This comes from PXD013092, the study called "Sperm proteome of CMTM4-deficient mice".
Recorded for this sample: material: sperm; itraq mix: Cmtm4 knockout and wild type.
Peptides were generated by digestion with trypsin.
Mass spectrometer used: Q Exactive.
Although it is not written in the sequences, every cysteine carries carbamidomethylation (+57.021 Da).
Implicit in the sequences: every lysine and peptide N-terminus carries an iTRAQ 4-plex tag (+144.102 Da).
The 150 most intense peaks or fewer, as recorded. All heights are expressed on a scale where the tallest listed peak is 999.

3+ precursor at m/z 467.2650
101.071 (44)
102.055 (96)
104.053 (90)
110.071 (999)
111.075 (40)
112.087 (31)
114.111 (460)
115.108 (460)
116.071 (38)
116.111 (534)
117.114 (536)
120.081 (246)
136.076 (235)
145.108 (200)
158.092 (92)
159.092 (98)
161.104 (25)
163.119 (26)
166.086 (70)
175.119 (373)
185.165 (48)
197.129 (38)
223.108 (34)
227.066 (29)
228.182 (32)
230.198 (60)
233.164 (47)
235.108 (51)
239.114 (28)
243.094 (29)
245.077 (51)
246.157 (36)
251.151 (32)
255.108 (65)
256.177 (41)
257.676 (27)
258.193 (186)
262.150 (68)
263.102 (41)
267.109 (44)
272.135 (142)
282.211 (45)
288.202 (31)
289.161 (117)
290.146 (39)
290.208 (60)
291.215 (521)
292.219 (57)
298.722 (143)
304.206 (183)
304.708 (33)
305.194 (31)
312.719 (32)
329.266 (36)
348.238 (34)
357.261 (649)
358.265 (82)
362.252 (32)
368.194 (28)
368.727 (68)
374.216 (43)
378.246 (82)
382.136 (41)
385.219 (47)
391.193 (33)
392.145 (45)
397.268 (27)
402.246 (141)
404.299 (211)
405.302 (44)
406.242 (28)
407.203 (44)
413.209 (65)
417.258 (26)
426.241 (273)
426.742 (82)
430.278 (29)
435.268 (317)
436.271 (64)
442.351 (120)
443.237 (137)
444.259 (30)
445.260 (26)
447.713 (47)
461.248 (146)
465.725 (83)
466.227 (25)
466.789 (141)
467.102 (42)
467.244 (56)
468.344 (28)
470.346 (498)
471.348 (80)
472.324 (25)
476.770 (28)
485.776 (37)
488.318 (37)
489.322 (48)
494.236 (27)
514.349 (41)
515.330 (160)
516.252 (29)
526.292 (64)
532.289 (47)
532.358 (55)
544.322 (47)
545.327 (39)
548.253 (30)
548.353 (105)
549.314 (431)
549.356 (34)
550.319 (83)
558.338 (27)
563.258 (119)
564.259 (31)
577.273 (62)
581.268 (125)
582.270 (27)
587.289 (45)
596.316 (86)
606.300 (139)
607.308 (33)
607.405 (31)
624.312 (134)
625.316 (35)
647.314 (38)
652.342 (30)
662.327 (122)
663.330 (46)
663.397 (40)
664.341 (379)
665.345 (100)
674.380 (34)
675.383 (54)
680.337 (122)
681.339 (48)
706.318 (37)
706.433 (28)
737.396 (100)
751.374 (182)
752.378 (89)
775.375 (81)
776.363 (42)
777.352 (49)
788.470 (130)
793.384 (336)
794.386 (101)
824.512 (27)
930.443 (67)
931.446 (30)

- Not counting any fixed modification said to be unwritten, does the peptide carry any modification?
  Modifications to report: none.

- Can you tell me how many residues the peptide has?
  9 residues long.

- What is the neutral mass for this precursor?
  The calculation (m/z − 1.00728) × 3 returns 1398.773 Da.

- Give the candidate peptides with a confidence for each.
  TQSYLMQIK, 99%

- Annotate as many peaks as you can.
  immonium Q	101.071
immonium M	104.053
reporter ion	114.111
reporter ion	115.108
reporter ion	116.111
reporter ion	117.114
immonium Y	136.076
intact tag	145.108
b1	246.157
y1	291.215
y1+i	292.219
b2	374.216
y2	404.299
y2+i	405.302
b3-H2O	443.237
b3	461.248
y3-H2O	514.349
y3-NH3	515.330
y3	532.358
a4	596.316
b4-H2O	606.300
b4-H2O+i	607.308
b4	624.312
b4+i	625.316
y4	663.397
b5	737.396

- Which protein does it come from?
  Sperm-associated antigen 17 (Spag17, Q5S003), residues 1915 to 1923.

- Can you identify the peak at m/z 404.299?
  The signal at m/z 404.299 is annotated y2: the last 2 residues (IK), charge 1+.

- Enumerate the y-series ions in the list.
  y1, y2, y3 and y4.